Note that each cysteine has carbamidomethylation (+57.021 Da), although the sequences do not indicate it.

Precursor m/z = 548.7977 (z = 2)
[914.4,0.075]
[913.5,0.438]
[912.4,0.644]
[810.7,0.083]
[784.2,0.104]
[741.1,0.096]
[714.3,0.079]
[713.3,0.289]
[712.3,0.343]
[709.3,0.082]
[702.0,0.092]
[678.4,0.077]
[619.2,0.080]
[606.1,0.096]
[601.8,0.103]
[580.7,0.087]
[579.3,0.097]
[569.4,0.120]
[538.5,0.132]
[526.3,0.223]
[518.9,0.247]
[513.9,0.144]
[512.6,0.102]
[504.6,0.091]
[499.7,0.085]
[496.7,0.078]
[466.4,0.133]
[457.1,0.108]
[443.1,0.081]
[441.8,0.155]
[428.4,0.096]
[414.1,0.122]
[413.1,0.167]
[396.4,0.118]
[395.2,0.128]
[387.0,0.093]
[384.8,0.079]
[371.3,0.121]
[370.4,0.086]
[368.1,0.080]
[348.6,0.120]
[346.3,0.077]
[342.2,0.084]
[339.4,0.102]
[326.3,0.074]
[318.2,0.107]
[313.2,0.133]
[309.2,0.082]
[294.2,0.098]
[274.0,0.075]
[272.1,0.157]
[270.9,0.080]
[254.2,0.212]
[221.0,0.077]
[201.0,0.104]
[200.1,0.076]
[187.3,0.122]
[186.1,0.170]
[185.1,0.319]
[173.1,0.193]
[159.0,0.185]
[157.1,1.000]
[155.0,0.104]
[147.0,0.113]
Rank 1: ALSIWMTFK
Chance of being right: 99%
Modifications: none
Molecular formula: C53H81N11O12S
Theoretical neutral mass: 1095.5787 Da
Mass error: +2.0 ppm
Intensity explained: 42%
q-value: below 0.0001
Species: Filifactor alocis
Observed mass: 1095.581 Da
Annotated peaks:
- 147.0: y1
- 157.1: a2
- 159.0: imm W
- 185.1: b2
- 254.2: b3-H2O
- 272.1: b3
- 294.2: y2
- 395.2: y3
- 413.1: y6^2
- 526.3: y4
- 712.3: y5
- 912.4: y7
- 913.5: y7 M+1

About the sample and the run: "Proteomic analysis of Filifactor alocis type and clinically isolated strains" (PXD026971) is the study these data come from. Derived from Filifactor alocis. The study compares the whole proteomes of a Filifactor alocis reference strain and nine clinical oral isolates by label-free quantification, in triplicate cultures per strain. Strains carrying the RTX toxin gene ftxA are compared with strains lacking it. Sample details: material: cells; medium: fastidious anaerobe agar; time: 3 days; extract: tryptic digest (PreOmics iST). Protease used: trypsin. Note that the data were acquired on Orbitrap Fusion with HCD fragmentation. Low-resolution MS/MS; allow 0.5 m/z on fragment masses.